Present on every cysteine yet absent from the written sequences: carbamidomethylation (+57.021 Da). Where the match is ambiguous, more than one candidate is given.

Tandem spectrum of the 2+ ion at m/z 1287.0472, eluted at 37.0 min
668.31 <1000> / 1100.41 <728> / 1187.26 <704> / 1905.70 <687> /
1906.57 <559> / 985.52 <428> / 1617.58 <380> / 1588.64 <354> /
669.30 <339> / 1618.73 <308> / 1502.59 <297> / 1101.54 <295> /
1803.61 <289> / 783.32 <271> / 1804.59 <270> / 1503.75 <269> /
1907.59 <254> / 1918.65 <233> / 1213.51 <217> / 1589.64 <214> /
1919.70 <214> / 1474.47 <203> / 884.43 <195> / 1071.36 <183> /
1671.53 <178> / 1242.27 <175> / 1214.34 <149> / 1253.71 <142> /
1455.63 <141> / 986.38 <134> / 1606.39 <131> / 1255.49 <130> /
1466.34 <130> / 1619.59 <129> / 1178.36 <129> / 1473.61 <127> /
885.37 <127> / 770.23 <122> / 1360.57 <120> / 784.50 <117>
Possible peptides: {"SIGYSFDWDCEIDTTDPNYFK": "high"}
Mods: only the fixed ones
Elemental formula: C116H157N25O40S
Intensity explained: 87%
Cleavages seen: 11 of 20
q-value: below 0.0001
Source protein: Leucine--tRNA ligase (leuS, A0ABT5UUW2)
Residues: 114-134
Annotation: 668.31 y5, 669.30 y5 13C, 770.23 b7, 783.32 y6, 784.50 y6 13C, 884.43 y7, 885.37 y7 13C, 985.52 y8, 986.38 y8 13C, 1071.36 b9, 1100.41 y9, 1101.54 y9 13C, 1187.26 y19^2+, 1213.51 y10, 1214.34 y10 13C, 1360.57 b11, 1455.63 b12-H2O, 1473.61 b12, 1502.59 y12, 1503.75 y12 13C, 1588.64 b13, 1589.64 b13 13C, 1617.58 y13, 1618.73 y13 13C, 1671.53 b14-H2O, 1803.61 y14, 1804.59 y14 13C, 1905.70 b16, 1906.57 b16 13C, 1918.65 y15, 1919.70 y15 13C

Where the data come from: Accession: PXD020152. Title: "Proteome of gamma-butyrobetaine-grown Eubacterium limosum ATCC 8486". Taxonomy: Eubacterium limosum. Recorded for this sample: strain: ATCC 8486; genome: CP019962.1; material: cells; treatment: gamma-butyrobetaine as growth substrate; dose: 50 mM; medium: defined anaerobic low salt medium. Cleaved with trypsin. The instrument used was Orbitrap Fusion. Low-resolution MS/MS; allow 0.5 m/z on fragment masses.